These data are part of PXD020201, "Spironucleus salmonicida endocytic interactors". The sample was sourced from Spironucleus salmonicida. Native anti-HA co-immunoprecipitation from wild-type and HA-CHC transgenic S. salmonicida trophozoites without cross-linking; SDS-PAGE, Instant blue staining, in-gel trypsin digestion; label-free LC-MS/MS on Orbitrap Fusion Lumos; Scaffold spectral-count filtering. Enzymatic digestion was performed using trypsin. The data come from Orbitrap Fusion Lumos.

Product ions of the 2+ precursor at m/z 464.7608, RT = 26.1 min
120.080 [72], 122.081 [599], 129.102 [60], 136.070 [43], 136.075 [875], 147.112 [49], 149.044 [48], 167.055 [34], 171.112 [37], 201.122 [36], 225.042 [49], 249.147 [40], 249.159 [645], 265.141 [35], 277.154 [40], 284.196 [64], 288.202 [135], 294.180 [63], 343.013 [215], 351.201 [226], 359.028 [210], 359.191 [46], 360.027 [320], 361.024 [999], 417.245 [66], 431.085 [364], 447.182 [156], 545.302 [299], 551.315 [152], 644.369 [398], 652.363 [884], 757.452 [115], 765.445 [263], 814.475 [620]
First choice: YLTSIGFK
How sure: firm, 99%
Alternatives: none
Mods: none
Precursor mass error: +0.5 ppm
Intensity explained: 41%
Protein match: Eukaryotic peptide chain release factor GTP-binding subunit (SS50377_16938, V6LR73)
Organism: Spironucleus salmonicida
Peak assignments:
147.112,y1
294.180,y2
351.201,y3
551.315,y5
652.363,y6
765.445,y7
277.154,b2
129.102,y1-H2O
249.159,a2
359.191,TSIG internal
120.080,F immonium
136.075,Y immonium
Probably co-isolated: IGLVQELR, charge 2, m/z 464.28; its peaks: b2 171.112, b3 284.196, y2 288.202, y3 417.245, y4 545.302, y5 644.369, y6 757.452, y7 814.475